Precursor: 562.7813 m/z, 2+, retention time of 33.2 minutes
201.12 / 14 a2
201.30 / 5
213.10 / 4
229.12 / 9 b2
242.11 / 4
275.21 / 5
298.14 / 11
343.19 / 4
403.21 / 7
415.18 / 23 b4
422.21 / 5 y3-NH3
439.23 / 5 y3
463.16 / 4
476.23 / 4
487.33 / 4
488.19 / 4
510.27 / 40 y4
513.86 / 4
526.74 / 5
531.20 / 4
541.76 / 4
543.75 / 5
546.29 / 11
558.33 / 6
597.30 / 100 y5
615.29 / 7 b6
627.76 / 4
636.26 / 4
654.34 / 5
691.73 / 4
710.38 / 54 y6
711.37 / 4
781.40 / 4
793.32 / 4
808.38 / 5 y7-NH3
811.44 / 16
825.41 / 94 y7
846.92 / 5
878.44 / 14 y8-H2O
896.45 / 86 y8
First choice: DLAN(+0.98)LSATYR
Probability: 99%
Theoretical neutral mass: 1123.5510 Da
Precursor mass error: -2.6 ppm
Share of listed intensity explained: 76%
Bond coverage: 6 of 9
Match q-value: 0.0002

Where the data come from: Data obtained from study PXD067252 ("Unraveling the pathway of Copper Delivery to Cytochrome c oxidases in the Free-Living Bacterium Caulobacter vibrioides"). The specimen is from Caulobacter vibrioides NA1000. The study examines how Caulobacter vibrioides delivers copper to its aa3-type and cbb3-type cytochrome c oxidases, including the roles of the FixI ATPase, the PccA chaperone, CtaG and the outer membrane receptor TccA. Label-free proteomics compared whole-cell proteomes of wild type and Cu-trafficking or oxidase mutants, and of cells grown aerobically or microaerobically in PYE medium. Conditions of this sample: strain: NA1000; material: whole cells. The proteins underwent trypsin digestion. Instrument used: timsTOF Pro.